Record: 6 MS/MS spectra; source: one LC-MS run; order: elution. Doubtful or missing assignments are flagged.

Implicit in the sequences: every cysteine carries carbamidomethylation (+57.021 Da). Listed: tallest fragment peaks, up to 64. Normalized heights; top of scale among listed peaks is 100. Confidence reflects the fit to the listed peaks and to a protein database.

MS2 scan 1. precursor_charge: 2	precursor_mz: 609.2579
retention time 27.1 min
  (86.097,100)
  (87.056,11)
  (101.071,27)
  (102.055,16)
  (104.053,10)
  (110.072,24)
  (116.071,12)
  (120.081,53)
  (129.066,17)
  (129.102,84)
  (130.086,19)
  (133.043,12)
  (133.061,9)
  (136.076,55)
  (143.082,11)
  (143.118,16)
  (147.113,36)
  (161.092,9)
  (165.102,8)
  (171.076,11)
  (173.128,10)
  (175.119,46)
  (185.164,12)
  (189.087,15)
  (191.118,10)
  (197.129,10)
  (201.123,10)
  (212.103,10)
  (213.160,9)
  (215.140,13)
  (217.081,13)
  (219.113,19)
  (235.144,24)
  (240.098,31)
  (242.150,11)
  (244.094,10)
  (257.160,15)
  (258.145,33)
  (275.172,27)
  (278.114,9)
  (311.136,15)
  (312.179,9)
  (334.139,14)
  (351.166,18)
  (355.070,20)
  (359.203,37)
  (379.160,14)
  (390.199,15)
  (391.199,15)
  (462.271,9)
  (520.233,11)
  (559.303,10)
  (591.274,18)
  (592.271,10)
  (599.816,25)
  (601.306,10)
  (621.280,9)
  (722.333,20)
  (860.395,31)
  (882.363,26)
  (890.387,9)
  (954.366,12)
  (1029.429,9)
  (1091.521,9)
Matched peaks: 120.081: imm(F), 175.119: y1, 882.363: y7, 722.333: y6, 102.055: imm(E), 189.087: b2, 133.043: imm(C(cam)), 171.076: b2-H2O, 621.280: y5, 161.092: a2, 1029.429: y8
Peptide matches:
  STFCTDTTER, probability 0.99
From protein: non-specific serine/threonine protein kinase (GL50803_0017378, A8BRB5)

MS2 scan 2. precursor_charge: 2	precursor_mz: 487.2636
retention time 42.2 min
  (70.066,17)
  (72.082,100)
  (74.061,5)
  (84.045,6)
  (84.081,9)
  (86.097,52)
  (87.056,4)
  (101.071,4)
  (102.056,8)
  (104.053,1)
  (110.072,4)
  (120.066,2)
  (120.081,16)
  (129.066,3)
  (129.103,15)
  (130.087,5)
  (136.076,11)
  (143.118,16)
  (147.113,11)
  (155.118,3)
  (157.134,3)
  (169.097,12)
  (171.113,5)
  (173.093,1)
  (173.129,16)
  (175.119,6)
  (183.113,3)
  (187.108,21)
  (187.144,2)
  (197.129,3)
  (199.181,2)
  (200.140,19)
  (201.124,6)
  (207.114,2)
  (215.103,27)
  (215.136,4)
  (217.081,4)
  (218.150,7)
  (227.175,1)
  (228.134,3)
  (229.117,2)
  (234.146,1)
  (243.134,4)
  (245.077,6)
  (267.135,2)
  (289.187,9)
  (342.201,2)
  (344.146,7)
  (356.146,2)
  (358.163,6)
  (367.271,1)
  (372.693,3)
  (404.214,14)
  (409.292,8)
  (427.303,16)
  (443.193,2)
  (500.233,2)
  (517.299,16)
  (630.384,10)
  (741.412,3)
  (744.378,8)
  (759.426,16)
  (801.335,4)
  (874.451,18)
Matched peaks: 72.082: imm(V), 86.097: imm(L/I), 215.103: b2, 187.108: a2, 200.140: y2-H2O, 874.451: y8, 759.426: y7, 517.299: y5, 129.103: y1-H2O, 404.214: y4, 147.113: y1, 630.384: y6, 289.187: y3, 84.081: imm(K-NH3), 102.056: imm(E), 218.150: y2, 344.146: b3, 84.045: imm(E-H2O), 358.163: int(DEL), 245.077: int(DE), 201.124: y2-NH3, 130.087: y1-NH3, 243.134: int(EL), 217.081: int(DE-CO), 741.412: y7-H2O, 199.181: int(LI-CO), 229.117: int(ID), 342.201: int(LID), 227.175: int(LI)
Peptide matches:
  VDELIDAAK, probability 0.99
From protein: Axoneme-associated protein GASP-180 (GL50803_00137716, A0A644F983)

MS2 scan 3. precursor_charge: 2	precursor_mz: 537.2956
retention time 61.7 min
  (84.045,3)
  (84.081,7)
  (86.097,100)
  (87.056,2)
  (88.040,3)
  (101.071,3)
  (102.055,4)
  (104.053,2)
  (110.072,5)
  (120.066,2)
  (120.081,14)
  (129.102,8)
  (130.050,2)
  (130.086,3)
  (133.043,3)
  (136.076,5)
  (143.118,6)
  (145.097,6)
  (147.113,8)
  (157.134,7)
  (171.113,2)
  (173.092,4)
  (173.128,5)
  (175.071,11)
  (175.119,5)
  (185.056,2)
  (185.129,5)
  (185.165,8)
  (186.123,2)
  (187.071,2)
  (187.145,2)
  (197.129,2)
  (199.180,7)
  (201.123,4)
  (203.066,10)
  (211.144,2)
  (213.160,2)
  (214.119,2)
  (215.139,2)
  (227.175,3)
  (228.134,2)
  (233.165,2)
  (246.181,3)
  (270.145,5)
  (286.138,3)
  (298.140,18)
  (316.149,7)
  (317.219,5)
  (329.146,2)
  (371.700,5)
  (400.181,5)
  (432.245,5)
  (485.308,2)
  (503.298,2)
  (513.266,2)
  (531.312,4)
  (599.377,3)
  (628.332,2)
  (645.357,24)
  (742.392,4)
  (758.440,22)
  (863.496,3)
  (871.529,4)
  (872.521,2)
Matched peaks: 86.097: imm(L/I), 645.357: y6, 758.440: y7, 298.140: b3-H2O, 175.071: a2, 203.066: b2, 147.113: y1, 129.102: y1-H2O, 84.081: imm(K-NH3), 199.180: int(LL-CO), 316.149: b3, 143.118: int(AV-CO), 173.128: int(SL-CO), 432.245: y4, 317.219: y3, 400.181: int(NVDA), 531.312: y5, 871.529: y8, 201.123: int(SL), 227.175: int(LL), 130.086: y1-NH3, 88.040: a1, 286.138: int(VDA), 246.181: y2, 185.056: b2-H2O, 228.134: int(LN), 329.146: int(NVD), 214.119: int(NV), 87.056: imm(N), 171.113: int(AV), 628.332: y6-NH3, 186.123: int(NV-CO), 187.071: int(DA)
Peptide matches:
  DSLLNVDAVK, probability 0.99
From protein: Coiled-coil protein (GL50803_0015591, A0A644F565)

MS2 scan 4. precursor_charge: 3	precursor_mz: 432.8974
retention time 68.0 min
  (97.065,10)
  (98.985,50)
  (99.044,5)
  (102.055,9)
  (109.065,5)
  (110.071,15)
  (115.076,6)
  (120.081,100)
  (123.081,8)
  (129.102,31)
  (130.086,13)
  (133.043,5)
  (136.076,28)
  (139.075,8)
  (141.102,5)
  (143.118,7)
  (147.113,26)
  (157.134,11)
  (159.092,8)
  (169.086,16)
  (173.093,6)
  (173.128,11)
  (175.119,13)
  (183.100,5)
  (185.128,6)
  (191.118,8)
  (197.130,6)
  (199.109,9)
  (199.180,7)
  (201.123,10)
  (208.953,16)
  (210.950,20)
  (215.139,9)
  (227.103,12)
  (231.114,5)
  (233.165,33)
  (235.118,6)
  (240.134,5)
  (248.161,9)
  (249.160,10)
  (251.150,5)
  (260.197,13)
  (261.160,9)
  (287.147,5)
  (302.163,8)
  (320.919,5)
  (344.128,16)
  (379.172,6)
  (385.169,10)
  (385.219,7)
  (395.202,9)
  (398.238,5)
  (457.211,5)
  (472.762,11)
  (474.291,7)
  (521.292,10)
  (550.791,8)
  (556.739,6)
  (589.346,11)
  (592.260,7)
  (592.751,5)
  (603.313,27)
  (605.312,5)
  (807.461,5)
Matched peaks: 129.102: y1-H2O, 147.113: y1, 110.071: imm(H), 130.086: y1-NH3, 395.202: y9³⁺, 248.161: y2, 102.055: imm(E), 159.092: imm(W), 385.219: y3, 133.043: imm(C(cam))
Peptide matches:
  IPELCLWHTK, probability 0.45
  IPEICLWHTK, probability 0.45

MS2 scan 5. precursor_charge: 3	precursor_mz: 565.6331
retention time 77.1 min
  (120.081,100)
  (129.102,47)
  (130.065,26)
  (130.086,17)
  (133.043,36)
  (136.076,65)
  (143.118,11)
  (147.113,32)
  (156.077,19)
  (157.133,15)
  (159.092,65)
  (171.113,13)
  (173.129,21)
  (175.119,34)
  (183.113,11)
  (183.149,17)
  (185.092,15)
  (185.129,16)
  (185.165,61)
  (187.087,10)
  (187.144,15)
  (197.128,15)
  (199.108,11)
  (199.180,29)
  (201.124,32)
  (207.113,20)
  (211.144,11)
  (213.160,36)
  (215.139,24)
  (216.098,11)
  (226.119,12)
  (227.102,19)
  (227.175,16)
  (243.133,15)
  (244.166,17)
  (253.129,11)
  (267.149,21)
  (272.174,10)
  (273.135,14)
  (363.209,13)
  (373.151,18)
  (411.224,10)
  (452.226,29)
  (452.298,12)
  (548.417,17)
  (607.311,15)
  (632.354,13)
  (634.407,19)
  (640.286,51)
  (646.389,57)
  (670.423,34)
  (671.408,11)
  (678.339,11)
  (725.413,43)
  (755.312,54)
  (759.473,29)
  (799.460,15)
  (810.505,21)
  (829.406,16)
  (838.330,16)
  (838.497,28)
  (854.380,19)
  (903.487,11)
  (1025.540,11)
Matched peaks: 185.165: a2, 129.102: y1-H2O, 213.160: b2, 670.423: y6, 147.113: y1, 130.086: y1-NH3, 799.460: y7, 1025.540: y9
Peptide matches:
  VLVEDNPEEPLEALK, probability 0.90
From protein: Kinase, NEK (GL50803_0024321, A8BUH6)

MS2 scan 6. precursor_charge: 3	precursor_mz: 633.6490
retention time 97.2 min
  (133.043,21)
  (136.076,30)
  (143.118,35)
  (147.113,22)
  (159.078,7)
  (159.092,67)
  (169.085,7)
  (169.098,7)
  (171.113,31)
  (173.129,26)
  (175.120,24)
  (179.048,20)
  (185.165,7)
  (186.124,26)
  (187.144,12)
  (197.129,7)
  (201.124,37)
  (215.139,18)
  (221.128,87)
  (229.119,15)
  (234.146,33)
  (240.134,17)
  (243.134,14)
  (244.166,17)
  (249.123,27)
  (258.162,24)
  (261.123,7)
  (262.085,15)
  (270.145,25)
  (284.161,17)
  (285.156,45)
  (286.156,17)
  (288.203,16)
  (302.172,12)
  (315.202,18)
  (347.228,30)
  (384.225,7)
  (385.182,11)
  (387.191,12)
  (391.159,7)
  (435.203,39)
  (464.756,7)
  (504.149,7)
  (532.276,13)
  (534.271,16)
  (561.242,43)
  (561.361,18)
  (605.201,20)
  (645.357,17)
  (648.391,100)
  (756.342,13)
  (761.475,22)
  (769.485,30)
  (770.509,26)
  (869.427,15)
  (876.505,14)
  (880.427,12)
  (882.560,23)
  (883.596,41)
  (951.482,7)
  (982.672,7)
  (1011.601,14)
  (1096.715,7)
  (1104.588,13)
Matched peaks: 648.391: y6, 221.128: a2, 159.092: imm(W), 435.203: b3, 234.146: y2, 347.228: y3, 249.123: b2, 761.475: y7, 147.113: y1, 133.043: imm(C(cam)), 561.361: y5, 284.161: int(IST-H2O), 534.271: b4, 876.505: y8, 1104.588: y11, 302.172: int(IST)
Peptide matches:
  TFWVTCGGNDISTILSK, probability 0.99
From protein: Ribosomal protein S20 (GL50803_006022, A8B4G0)
Apparently also in the isolation window: AVNVINGLLLLK, 2+, precursor 633.91. Ions: 171.113: b2, 285.156: b3, 384.225: b4, 770.509: y7, 883.596: y8, 982.672: y9, 1096.715: y10

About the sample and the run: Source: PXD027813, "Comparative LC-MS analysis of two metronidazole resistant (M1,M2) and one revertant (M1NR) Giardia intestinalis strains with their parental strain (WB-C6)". The sample derives from Giardia lamblia ATCC 50803. Sample details: material: trophozoite cells; medium: TYI-S-33; strain: WB-C6; genotype: parental, metronidazole sensitive. The proteins had been digested by trypsin. Instrument: Q Exactive Plus (fragmentation by HCD).